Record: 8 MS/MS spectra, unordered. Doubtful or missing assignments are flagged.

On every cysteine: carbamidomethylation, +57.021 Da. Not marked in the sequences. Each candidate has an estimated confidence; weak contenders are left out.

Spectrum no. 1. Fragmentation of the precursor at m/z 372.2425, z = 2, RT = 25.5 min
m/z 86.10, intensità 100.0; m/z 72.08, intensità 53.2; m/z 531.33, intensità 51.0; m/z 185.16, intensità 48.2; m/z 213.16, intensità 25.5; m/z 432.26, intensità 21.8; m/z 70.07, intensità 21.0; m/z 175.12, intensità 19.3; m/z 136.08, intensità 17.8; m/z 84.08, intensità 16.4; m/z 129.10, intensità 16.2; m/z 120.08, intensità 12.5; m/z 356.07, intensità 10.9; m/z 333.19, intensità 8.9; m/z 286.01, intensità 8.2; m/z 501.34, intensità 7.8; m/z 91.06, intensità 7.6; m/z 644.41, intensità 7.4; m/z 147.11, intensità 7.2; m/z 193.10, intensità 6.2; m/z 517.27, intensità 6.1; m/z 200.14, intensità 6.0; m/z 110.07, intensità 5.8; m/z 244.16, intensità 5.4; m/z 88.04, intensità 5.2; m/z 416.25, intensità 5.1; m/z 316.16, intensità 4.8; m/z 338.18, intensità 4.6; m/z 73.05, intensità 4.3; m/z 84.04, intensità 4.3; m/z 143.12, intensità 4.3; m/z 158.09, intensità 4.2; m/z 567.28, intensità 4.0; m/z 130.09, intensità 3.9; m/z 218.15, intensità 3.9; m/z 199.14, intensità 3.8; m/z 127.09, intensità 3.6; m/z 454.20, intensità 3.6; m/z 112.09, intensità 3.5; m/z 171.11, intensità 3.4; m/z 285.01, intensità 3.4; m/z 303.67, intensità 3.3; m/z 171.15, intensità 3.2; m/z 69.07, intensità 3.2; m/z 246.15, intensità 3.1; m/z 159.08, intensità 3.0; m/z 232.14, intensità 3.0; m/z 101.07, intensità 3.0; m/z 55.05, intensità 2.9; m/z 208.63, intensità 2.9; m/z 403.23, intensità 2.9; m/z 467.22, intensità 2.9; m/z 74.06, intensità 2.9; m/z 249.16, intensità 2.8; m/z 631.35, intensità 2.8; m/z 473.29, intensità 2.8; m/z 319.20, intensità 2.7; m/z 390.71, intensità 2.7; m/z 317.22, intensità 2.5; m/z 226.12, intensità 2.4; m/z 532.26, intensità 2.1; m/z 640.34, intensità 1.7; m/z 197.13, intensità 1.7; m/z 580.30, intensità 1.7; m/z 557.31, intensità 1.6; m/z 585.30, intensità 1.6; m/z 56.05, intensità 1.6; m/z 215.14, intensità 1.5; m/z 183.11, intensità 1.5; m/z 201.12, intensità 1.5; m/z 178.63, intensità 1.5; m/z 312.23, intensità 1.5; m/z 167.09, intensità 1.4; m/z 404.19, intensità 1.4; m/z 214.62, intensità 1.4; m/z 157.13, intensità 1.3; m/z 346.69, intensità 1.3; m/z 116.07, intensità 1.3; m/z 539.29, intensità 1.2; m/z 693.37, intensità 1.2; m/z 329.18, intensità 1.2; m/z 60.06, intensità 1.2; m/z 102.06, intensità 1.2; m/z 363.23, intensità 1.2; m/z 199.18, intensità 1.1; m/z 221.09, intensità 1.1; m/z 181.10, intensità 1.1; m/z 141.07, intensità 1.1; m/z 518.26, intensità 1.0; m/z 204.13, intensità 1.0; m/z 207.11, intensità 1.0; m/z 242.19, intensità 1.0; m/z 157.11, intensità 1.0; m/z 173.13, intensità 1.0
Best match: VLVVTGR, probability 99%
Share of listed intensity explained: 56%
Residues whose order the peaks leave open: none
Identified fragments:
y1 175.12
y2 232.14
y3 333.19
y4 432.26
y5 531.33
y6 644.41
b2 213.16
b3 312.23
y1-H2O 157.11
y1-NH3 158.09
y3-NH3 316.16
a2 185.16
internal TG-H2O 141.07
internal TG 159.08
internal VV-CO 171.15
internal VT-CO 173.13
internal VT-H2O 183.11
internal VV 199.14
internal VT 201.12
V immonium 72.08
T immonium 74.06
L/I immonium 86.10
R-NH3 immonium 112.09

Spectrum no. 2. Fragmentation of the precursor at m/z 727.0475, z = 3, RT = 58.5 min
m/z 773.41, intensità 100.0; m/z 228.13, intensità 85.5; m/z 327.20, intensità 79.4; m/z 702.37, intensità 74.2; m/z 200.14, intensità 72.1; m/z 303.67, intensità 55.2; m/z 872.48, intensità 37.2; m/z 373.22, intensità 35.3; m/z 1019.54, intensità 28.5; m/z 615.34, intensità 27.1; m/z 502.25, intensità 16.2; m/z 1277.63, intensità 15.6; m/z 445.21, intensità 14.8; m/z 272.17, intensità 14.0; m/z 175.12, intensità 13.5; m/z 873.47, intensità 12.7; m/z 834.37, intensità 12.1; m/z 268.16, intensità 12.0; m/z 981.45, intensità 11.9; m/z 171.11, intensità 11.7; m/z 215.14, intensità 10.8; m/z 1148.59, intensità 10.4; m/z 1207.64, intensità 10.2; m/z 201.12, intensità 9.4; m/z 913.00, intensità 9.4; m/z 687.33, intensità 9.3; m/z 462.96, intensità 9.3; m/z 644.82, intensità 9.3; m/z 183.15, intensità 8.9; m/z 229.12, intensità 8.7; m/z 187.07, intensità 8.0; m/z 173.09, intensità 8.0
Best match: NLVPTYTLEEFVASLETPR, probability 99%
Share of listed intensity explained: 76%
Residues whose order the peaks leave open: N1-L2, P4-L8
Identified fragments:
y1 175.12
y2 272.17
y3 373.22
y4 502.25
y5 615.34
y6 702.37
y7 773.41
y8 872.48
y9 1019.54
y10 1148.59
y11 1277.63
b2 228.13
b3 327.20
a2 200.14
internal VA 171.11
internal SL 201.12
internal TL 215.14

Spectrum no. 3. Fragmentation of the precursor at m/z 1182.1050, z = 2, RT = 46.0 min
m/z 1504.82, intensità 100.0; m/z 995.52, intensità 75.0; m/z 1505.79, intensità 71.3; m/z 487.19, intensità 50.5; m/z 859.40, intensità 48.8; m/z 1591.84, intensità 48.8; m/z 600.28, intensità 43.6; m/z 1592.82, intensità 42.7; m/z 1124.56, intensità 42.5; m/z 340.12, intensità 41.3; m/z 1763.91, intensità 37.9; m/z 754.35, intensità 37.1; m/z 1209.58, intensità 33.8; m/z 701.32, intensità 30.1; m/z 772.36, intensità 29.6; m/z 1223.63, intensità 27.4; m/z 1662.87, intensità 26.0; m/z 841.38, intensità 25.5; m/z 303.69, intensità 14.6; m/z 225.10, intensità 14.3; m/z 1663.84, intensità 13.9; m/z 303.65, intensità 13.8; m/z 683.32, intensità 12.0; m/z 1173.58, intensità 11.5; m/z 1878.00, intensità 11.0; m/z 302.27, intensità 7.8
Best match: SHDFLTASPLAVEPSTGEVHLR, probability 90%
Share of listed intensity explained: 76%
Residues whose order the peaks leave open: S1-H2, P9-A11, P14-R22
Identified fragments:
y9 995.52
y10 1124.56
y11 1223.63
y14 1504.82
y15 1591.84
y16 1662.87
y17 1763.91
b2 225.10
b3 340.12
b4 487.19
b5 600.28
b6 701.32
b7 772.36
b8 859.40
b7-H2O 754.35
b8-H2O 841.38
precursor-NH3^2 1173.58

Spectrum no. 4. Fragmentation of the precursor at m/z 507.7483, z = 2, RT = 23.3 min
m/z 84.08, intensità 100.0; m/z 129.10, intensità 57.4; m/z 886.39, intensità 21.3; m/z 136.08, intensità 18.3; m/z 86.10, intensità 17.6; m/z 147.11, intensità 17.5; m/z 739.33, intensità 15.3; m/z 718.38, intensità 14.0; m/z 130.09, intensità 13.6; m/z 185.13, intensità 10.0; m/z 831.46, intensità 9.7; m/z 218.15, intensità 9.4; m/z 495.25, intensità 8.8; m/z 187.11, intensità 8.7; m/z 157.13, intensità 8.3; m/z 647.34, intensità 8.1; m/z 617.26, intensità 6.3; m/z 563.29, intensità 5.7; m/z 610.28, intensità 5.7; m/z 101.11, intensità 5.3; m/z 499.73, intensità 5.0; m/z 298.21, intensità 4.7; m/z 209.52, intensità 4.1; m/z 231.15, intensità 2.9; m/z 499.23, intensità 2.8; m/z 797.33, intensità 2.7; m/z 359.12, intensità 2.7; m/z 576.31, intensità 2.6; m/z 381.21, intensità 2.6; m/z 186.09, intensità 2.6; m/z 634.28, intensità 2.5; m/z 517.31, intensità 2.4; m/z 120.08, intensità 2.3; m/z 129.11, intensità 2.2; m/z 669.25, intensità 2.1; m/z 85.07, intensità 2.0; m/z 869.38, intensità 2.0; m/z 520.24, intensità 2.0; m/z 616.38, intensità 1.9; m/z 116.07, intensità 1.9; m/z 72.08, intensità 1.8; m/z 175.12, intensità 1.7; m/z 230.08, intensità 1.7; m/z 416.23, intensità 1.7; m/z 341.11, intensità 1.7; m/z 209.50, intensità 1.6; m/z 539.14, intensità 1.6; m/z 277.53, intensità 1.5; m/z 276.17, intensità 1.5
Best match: KFEDNYAK, probability 99%
Share of listed intensity explained: 69%
Residues whose order the peaks leave open: none
Identified fragments:
y1 147.11
y2 218.15
y3 381.21
y4 495.25
y5 610.28
y6 739.33
y7 886.39
b2 276.17
b4 520.24
b5 634.28
y1-H2O 129.10
y1-NH3 130.09
b5-NH3 617.26
a1 101.11
precursor-NH3^2 499.23
internal EDN-H2O 341.11
internal EDN 359.12
K-NH3 immonium 84.08
F immonium 120.08
Y immonium 136.08

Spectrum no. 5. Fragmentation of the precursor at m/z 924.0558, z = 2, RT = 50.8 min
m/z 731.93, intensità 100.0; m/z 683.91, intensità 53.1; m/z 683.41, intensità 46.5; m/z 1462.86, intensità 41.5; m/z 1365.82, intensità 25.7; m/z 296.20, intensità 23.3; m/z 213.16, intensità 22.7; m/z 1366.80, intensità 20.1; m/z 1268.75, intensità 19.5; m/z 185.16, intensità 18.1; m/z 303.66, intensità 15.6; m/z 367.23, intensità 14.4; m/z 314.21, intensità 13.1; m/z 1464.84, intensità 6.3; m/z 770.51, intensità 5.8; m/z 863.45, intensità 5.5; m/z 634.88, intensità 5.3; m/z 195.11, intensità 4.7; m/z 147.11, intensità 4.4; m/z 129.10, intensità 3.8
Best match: VITAPPPSSGGIGLVQLLK, probability 90%
Share of listed intensity explained: 89%
Residues whose order the peaks leave open: V1-I2, P7-I12, G13-L18
Identified fragments:
y1 147.11
y7 770.51
y13 1268.75
y13^2 634.88
y14 1365.82
y14^2 683.41
y15 1462.86
y15^2 731.93
b2 213.16
b3 314.21
y1-H2O 129.10
b3-H2O 296.20
b4-H2O 367.23
a2 185.16
internal PP 195.11
y14^2 isotope 683.91

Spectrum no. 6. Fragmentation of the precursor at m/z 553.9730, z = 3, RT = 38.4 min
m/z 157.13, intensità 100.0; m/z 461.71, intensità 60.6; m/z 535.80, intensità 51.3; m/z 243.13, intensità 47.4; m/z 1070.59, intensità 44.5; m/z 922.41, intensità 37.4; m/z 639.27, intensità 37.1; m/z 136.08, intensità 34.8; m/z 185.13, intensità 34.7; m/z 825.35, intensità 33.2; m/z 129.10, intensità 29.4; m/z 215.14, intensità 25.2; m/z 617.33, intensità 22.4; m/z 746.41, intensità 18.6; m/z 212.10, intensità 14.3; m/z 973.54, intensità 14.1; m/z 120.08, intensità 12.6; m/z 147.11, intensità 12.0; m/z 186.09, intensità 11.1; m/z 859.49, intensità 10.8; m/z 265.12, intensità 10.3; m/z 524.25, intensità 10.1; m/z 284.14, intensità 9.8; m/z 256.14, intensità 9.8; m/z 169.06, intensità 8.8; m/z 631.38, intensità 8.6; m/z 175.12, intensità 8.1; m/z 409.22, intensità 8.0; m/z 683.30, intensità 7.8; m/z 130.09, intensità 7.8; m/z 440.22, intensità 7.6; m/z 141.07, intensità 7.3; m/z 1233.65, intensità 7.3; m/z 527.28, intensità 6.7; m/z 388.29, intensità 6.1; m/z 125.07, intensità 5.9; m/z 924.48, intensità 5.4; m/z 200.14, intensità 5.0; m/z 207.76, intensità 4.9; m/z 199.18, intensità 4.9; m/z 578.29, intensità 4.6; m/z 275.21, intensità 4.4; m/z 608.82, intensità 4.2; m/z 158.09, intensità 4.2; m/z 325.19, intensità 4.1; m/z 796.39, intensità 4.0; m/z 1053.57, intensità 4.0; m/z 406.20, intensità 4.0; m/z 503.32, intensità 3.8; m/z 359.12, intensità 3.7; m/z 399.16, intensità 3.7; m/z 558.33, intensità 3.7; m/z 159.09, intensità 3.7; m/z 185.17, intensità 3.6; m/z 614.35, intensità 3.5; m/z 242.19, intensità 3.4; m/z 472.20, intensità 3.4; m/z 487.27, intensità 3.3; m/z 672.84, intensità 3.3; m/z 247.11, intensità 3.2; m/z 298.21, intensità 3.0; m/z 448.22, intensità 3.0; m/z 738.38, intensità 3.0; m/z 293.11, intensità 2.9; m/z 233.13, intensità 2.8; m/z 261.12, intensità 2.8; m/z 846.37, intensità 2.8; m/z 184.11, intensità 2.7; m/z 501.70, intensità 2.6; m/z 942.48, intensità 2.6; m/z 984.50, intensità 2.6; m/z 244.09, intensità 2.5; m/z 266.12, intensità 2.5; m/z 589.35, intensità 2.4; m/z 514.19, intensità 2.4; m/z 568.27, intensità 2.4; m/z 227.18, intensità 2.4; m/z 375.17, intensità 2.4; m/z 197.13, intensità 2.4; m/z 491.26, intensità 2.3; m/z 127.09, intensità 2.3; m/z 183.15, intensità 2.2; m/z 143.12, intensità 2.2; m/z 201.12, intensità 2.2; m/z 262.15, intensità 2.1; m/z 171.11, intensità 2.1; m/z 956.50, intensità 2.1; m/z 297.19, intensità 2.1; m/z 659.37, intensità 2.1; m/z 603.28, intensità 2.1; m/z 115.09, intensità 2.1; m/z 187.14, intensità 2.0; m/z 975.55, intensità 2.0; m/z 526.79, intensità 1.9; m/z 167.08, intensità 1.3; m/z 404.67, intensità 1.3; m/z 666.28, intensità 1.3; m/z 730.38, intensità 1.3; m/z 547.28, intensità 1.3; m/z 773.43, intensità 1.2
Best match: AILEYPNIDQDLKK, probability 99%
Share of listed intensity explained: 62%
Residues whose order the peaks leave open: A1-I2
Identified fragments:
y1 147.11
y2 275.21
y3 388.29
y4 503.32
y5 631.38
y6 746.41
y7 859.49
y8 973.54
y8^2 487.27
y9 1070.59
y9^2 535.80
y10 1233.65
y10^2 617.33
y12^2 738.38
b2 185.13
b3 298.21
y1-H2O 129.10
y1-NH3 130.09
y5-NH3 614.35
y9-NH3 1053.57
y9-H2O^2 526.79
y9-NH3^2 527.28
y11-H2O^2 672.84
a2 157.13
internal PN-CO 184.11
internal IL-CO 199.18
internal PN 212.10
internal LE-CO 215.14
internal IL 227.18
internal YP-CO 233.13
internal LK 242.19
internal LE 243.13
internal DQ 244.09
internal YP 261.12
internal EY-CO 265.12
internal EY 293.11
internal PNI 325.19
internal DQD 359.12
internal YPN 375.17
internal LEY 406.20
internal PNID 440.22
internal IDQD 472.20
internal PNIDQ 568.27
internal PNIDQD 683.30
Y immonium 136.08

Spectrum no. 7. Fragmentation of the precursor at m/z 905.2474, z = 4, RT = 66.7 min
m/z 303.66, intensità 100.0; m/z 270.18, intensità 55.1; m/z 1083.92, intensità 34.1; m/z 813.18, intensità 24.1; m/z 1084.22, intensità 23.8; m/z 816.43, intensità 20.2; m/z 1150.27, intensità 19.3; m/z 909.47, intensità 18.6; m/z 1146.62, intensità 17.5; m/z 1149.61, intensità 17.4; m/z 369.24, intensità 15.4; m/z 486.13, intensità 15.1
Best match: AVVVLDAQDKVIHAELVGEIKDEPNYDAALAALK, probability 50%; AVVVLDAQDKVIHAQLVGEIKDEPNYDAALAALK picked at isotope +1, probability 10%
More than one sequence is compatible with the scan.
Identified fragments, assuming the first:
y11 1146.62
y15^2 816.43
y17^2 909.47
y30^3 1083.92
b3 270.18
b4 369.24

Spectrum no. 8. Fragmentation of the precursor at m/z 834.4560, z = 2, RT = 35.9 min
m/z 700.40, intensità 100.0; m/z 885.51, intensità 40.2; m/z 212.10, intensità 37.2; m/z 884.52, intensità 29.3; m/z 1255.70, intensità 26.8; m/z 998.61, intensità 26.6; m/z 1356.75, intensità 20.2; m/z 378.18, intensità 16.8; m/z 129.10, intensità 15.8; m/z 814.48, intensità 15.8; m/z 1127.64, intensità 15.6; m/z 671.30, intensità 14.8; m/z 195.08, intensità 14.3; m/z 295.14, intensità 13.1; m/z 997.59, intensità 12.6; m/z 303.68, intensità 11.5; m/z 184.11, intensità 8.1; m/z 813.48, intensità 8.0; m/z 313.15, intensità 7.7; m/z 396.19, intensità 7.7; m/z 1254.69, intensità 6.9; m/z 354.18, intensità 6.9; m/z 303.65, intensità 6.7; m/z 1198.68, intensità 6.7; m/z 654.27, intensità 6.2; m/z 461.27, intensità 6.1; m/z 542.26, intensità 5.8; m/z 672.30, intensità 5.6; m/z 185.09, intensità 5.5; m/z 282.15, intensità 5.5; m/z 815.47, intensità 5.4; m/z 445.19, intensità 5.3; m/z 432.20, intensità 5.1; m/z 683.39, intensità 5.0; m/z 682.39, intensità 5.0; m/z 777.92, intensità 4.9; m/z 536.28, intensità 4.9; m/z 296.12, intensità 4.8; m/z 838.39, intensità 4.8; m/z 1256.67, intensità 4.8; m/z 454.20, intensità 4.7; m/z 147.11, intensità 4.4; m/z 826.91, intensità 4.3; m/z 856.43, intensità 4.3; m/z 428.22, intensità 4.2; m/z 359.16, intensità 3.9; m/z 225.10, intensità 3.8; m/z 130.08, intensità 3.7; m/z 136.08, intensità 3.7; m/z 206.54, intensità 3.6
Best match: NPTTGAEIAIPAANTVK, probability 99%
Share of listed intensity explained: 56%
Residues whose order the peaks leave open: N1-P2, G5-A6, P11-A13, N14-V16
Identified fragments:
y1 147.11
y4 461.27
y7 700.40
y8 813.48
y9 884.52
y10 997.59
y13 1254.69
b2 212.10
b3 313.15
b6 542.26
b7 671.30
y1-H2O 129.10
y1-NH3 130.08
y7-H2O 682.39
b2-NH3 195.08
b3-H2O 295.14
b3-NH3 296.12
b4-H2O 396.19
b5-NH3 454.20
b7-NH3 654.27
b9-NH3 838.39
a2 184.11
internal PAAN 354.18
internal TGAE 359.16

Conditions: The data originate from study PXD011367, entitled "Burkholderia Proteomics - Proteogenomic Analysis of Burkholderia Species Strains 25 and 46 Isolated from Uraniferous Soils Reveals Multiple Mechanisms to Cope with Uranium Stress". Organism(s): Burkholderia sp. H5.7(2011). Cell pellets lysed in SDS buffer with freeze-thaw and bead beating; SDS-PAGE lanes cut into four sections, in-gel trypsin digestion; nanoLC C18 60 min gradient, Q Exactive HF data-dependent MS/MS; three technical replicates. Experimental condition: strain: SRS-46; genome: SAMN08567954; material: cells; treatment: uranyl nitrate; dose: 1000 µM uranium; time: 1 day; medium: 4 M medium with 0.04% yeast extract. The sample was digested using trypsin.